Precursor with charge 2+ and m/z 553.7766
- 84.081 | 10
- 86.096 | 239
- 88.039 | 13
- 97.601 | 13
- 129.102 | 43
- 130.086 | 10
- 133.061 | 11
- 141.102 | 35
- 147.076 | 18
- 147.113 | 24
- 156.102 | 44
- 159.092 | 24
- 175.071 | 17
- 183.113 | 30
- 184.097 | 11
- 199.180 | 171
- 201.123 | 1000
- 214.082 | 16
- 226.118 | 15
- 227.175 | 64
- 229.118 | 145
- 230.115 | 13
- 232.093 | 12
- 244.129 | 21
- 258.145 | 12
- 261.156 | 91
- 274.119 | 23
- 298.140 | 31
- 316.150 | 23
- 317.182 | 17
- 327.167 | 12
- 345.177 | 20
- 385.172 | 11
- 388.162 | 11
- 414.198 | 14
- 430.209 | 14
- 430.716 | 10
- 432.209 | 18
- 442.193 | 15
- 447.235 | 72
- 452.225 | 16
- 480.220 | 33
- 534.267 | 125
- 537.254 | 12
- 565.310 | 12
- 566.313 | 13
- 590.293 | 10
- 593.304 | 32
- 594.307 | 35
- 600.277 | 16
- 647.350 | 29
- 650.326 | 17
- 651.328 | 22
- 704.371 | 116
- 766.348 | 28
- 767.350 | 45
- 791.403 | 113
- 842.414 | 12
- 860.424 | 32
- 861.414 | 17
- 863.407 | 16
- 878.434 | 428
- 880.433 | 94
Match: DISSGLSWNK
Assignment confidence: secure, 99%
Chemical formula: C48H75N13O17 | Calculated monoisotopic mass: 1105.5404 Da | Mass error: -1.6 ppm | Bond coverage: 8 of 9 | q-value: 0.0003 | Residues whose order the peaks leave open: D1-I2
Peaks accounted for:
- 201.123: a2
- 878.434: y8
- 86.096: L/I immonium
- 229.118: b2
- 534.267: y4
- 704.371: y6
- 791.403: y7
- 261.156: y2
- 447.235: y3
- 129.102: y1-18
- 860.424: y8-18
- 298.140: b3-18
- 647.350: y5
- 159.092: W immonium
- 147.113: y1
- 316.150: b3
- 274.119: SW internal
- 244.129: y2-17
- 345.177: ISSG internal
- 147.076: SS-28 internal
- 861.414: y8-17
- 175.071: SS internal
- 214.082: SSG-18 internal
- 442.193: b5-18
- 430.209: y3-17
- 88.039: a1
- 258.145: SGL internal
- 232.093: SSG internal
- 385.172: b4-18
- 388.162: SWN internal
- 84.081: K-17 immonium
- 130.086: y1-17
- 430.716: y8-18(2+)

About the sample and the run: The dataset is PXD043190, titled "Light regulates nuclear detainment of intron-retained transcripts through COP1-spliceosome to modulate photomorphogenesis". The specimen is from Arabidopsis thaliana. Proteolysis was carried out with trypsin. Instrument: Orbitrap Fusion; fragmentation: HCD.